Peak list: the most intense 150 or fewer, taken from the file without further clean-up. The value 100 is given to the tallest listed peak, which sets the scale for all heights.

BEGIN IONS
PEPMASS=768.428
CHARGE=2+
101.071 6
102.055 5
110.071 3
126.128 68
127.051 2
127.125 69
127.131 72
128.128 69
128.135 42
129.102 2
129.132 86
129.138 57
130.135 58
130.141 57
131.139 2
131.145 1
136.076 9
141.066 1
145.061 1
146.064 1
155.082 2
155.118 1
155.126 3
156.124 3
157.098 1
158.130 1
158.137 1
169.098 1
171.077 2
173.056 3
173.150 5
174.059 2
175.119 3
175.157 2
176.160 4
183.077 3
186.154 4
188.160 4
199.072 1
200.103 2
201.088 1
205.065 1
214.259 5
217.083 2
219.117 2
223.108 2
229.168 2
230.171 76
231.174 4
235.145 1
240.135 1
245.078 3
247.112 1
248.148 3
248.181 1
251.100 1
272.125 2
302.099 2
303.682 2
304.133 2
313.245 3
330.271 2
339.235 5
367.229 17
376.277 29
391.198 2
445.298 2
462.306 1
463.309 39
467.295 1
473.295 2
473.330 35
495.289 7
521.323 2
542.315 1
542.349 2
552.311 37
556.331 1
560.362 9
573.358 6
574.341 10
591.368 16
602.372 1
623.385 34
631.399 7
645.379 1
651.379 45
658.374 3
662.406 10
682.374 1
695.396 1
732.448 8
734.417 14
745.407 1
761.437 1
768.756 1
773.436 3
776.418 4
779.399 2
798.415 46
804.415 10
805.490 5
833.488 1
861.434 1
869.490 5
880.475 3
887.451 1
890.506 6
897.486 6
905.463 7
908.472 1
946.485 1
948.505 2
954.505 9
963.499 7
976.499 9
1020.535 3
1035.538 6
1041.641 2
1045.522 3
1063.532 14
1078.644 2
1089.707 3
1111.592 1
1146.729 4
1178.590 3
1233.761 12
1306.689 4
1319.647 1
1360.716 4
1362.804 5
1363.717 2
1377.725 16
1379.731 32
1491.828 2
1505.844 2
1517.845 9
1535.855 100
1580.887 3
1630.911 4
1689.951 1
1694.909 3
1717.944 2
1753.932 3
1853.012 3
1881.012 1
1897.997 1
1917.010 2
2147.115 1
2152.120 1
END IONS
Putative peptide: (+42.01)-MESGK(+229.16)TASPK(+229.16) (prob. 0.99)
Molecular formula: C60[13C]8H116N14[15N]2O21S
Explained intensity: 62%
Protein: Transcription initiation factor TFIID subunit 9 (TAF9, Q16594)
Fragment ions: imm(E) at 102.055, reporter at 126.128, reporter at 127.125, reporter at 127.131, reporter at 128.128, reporter at 128.135, reporter at 129.132, reporter at 129.138, reporter at 130.135, reporter at 130.141, reporter at 131.139, reporter at 131.145, a1 at 146.064, tag ion at 230.171, tag ion isotope at 231.174, y1 at 376.277, y2 at 473.330, y3-H2O at 542.349, y3 at 560.362, y4 at 631.399, y5 at 732.448, a5 at 776.418, b5 at 804.415, b6-H2O at 887.451, b6 at 905.463, a7 at 948.505, b7 at 976.499, a8 at 1035.538, b8-H2O at 1045.522, b8 at 1063.532, y6 at 1089.707, y7 at 1146.729, y8 at 1233.761, y9 at 1362.804, precursor at 1535.855

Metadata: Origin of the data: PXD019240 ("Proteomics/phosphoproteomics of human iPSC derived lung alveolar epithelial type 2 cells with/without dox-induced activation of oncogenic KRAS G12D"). Species sampled: Homo sapiens. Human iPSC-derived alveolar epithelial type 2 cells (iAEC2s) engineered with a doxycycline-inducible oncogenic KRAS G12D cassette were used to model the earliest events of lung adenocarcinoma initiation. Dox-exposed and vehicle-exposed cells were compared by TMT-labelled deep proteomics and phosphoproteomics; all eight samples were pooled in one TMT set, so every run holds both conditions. Sample details: strain: iPSC line with NKX2-1 GFP and SFTPC tdTomato reporters; material: iPSC-derived alveolar epithelial type 2 cells; genotype: doxycycline-inducible KRAS G12D in AAVS1; extract: whole proteome; tmt mix: doxycycline vs vehicle. The protease used was trypsin. The instrument used was Q Exactive HF-X. Where isotope peaks gave a fragment's charge, it was converted to its singly charged m/z.